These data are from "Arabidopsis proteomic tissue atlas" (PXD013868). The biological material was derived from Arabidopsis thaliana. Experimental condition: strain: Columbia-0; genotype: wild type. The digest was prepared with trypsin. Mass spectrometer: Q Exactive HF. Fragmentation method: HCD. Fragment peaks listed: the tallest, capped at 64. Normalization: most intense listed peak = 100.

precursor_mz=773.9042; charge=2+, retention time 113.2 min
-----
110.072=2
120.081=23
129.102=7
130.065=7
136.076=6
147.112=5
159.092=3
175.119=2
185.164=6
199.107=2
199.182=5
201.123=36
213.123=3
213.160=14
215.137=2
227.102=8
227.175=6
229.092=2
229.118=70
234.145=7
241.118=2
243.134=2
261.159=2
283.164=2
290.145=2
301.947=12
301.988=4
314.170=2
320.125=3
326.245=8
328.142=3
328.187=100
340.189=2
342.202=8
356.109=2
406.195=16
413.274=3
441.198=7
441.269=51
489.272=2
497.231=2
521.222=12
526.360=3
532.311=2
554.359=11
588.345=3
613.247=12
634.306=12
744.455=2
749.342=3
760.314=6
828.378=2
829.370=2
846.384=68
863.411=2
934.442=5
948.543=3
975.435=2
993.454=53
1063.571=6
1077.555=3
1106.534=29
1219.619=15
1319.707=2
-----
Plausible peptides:
- DIVLLFPDIDGDSK (firm, 99%)
Formula: C70H111N15O24
Calculated monoisotopic mass: 1545.7926 Da
Precursor error: +0.8 ppm
Intensity explained: 83%
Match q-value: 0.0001
Neutral mass: 1545.794 Da
Order not fixed by the main ion series: D1-I2, G11-D12
Interpreted peaks: 328.187 [b3]; 229.118 [b2]; 846.384 [y8]; 993.454 [y9]; 441.269 [b4]; 201.123 [a2]; 1106.534 [y10]; 120.081 [imm F]; 406.195 [y4]; 1219.619 [y11]; 213.160 [int IV]; 634.306 [y6]; 613.247 [int PDIDGD]; 521.222 [y5]; 554.359 [b5]; 326.245 [int IVL]; 234.145 [y2]; 441.198 [int PDID]; 129.102 [y1-H2O]; 185.164 [int IV-CO]; 227.175 [int LL]; 147.112 [y1]; 199.182 [int LL-CO]; 413.274 [a4]; 526.360 [a5]; 749.342 [y7]; 829.370 [y8-NH3]; 497.231 [y9²⁺]; 975.435 [y9-H2O]; 828.378 [y8-H2O]; 261.159 [int LF]